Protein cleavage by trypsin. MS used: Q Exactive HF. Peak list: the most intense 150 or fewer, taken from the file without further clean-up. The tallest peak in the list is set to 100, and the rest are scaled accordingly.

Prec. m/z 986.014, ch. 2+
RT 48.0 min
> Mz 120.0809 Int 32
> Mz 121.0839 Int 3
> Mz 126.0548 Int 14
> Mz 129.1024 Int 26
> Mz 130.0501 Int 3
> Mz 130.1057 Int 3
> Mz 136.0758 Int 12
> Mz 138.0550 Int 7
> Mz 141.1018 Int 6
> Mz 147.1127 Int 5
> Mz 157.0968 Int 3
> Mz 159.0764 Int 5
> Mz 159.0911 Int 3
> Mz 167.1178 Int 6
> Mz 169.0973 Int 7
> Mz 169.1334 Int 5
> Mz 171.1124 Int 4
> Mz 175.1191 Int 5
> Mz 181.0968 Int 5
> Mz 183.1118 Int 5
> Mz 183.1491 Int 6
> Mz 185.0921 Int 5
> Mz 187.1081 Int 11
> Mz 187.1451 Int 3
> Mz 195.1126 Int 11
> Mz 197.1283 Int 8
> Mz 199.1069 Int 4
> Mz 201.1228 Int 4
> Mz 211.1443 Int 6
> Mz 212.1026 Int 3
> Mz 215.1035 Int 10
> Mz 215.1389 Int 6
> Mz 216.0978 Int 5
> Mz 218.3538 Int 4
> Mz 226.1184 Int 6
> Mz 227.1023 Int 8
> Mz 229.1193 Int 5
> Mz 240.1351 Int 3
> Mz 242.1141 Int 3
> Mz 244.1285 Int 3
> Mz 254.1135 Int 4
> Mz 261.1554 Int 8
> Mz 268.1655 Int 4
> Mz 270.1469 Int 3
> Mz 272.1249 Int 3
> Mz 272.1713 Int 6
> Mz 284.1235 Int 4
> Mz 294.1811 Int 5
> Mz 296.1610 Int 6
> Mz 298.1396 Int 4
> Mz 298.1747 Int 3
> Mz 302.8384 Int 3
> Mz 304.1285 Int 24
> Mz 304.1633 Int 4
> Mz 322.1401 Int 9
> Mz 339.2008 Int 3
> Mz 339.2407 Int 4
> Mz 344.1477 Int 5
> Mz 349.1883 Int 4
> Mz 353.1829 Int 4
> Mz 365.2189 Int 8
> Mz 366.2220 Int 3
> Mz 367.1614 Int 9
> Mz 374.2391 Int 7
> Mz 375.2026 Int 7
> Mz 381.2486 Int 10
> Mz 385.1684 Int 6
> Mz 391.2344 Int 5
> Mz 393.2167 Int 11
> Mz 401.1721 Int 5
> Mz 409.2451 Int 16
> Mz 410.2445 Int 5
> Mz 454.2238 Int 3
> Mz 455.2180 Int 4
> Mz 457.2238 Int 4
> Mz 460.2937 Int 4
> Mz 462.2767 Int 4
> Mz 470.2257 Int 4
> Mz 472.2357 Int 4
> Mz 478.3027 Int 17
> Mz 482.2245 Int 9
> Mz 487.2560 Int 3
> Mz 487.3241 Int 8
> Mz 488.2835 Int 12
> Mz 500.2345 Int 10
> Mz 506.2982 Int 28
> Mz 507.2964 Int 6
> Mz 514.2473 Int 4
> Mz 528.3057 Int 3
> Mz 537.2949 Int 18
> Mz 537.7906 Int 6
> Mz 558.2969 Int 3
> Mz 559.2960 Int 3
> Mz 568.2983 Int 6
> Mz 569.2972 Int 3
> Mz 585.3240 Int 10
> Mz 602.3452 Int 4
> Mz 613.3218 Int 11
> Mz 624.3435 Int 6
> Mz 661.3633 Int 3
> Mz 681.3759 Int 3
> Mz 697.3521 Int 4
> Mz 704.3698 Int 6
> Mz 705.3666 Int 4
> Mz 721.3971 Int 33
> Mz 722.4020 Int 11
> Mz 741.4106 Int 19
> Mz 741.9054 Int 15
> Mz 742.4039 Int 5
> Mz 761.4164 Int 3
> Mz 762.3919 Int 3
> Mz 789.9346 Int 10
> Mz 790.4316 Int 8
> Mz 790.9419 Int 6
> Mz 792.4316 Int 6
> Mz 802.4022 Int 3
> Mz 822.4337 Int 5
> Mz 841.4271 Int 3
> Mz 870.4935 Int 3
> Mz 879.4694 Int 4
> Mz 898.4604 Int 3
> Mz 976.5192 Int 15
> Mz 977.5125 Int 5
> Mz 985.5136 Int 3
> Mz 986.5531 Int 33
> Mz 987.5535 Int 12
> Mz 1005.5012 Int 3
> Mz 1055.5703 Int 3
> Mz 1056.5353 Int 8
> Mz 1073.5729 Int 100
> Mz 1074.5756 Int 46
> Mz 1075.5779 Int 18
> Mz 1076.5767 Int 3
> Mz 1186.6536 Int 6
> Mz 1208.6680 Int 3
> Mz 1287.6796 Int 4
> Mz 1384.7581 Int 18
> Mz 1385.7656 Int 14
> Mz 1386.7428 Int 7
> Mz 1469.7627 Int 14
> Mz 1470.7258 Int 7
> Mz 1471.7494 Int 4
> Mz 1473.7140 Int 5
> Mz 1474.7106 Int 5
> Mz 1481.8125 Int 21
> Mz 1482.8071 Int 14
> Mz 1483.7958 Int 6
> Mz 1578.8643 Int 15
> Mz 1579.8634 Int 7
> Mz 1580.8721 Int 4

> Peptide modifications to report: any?
Negative.

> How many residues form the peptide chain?
20 residues in total.

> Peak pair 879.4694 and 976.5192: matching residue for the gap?
Measured gap 97.0498 versus residue mass 97.0528: a match to proline (P).

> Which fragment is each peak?
m/z 175.12: y1 +R
m/z 272.17: y2 +P
m/z 624.34: y6
m/z 721.40: y7 +P
m/z 792.43: y8 +A
m/z 879.47: y9 +S
m/z 976.52: y10 +P
m/z 1073.57: y11 +P
m/z 537.29: y11++
m/z 1186.65: y12 +L
m/z 1384.76: y14 +PT
m/z 1481.81: y15 +P
m/z 741.41: y15++
m/z 1578.86: y16 +P
m/z 789.93: y16++
m/z 322.14: b3 +SSF
m/z 898.46: b9
m/z 704.37: y7-NH3
m/z 1055.57: y11-H2O
m/z 585.32: y12-NH3++
m/z 304.13: b3-H2O
m/z 141.10: int(AP-CO)
m/z 157.10: int(PS-CO)
m/z 159.08: int(SA)
m/z 167.12: int(PP-CO)
m/z 169.10: int(AP)
m/z 171.11: int(PT-CO)
m/z 181.10: int(PT-H2O)
m/z 183.15: int(LP-CO)
m/z 185.09: int(PS)
m/z 187.15: int(TL-CO)
m/z 195.11: int(PP)
m/z 197.13: int(TL-H2O)
m/z 199.11: int(PT)
m/z 211.14: int(LP)
m/z 215.14: int(TL)
m/z 296.16: int(PPT)
m/z 353.18: int(PPSA)
m/z 409.25: int(PPTL)
m/z 506.30: int(PPPTL)
m/z 120.08: Imm-F
m/z 121.08: Imm-F isotope
m/z 410.24: int(PPTL) isotope
m/z 705.37: y7-NH3 isotope
m/z 722.40: y7 isotope
m/z 741.91: y15++ isotope
m/z 742.40: y15++ 2nd isotope
m/z 790.43: y16++ isotope
m/z 1074.58: y11 isotope
m/z 1075.58: y11 2nd isotope
m/z 1076.58: y11 3rd isotope
m/z 1385.77: y14 isotope
m/z 1482.81: y15 isotope
m/z 1579.86: y16 isotope
m/z 1580.87: y16 2nd isotope

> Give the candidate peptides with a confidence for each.
SSFAPPPTLPPSAPPPSAPR
Estimated probability: 0.90

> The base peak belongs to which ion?
m/z 1073.5729 is labelled y11, which refers to the last 11 residues (PPSAPPPSAPR), charge 1+.

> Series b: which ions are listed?
b3 and b9.

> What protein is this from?
SH3 domain protein (NFIA_085720, A1DGW0, Neosartorya fischeri), residues 922 to 941.